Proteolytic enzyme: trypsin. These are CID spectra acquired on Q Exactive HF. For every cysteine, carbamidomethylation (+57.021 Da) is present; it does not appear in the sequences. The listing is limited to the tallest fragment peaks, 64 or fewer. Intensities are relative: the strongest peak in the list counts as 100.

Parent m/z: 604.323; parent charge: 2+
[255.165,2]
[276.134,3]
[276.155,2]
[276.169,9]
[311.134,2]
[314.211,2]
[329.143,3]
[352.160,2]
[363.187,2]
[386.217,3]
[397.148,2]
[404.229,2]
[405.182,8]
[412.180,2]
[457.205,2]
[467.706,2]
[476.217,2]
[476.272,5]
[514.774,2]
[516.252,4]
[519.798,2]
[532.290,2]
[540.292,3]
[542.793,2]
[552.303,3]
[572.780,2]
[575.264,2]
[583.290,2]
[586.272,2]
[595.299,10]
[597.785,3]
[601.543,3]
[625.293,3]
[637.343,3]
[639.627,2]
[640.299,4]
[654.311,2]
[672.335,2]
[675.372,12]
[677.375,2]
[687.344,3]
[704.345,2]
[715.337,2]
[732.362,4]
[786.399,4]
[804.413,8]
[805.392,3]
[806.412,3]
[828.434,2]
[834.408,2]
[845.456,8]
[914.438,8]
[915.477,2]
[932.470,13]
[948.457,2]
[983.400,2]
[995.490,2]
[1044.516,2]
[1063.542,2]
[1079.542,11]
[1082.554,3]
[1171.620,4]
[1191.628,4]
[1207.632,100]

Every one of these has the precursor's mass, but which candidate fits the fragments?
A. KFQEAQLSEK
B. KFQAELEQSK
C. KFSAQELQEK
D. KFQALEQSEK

Option: A; peptide: KFQEAQLSEK. The b and y ion matches total 11 for A, 5 for B, 5 for C and 8 for D.

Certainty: 99%
Fragment assignments: 276.155 y2, 276.169 b2, 311.134 internal-QEA-H2O, 329.143 internal-QEA, 363.187 y3, 386.217 b3-H2O, 404.229 b3, 457.205 internal-QEAQ, 476.217 internal-FQEA, 476.272 y4, 516.252 b4-NH3, 675.372 y6, 715.337 b6-NH3, 732.362 b6, 786.399 y7-H2O, 804.413 y7, 828.434 b7-NH3, 845.456 b7, 932.470 b8, 1044.516 b9-NH3, 1079.542 y9, 1207.632 p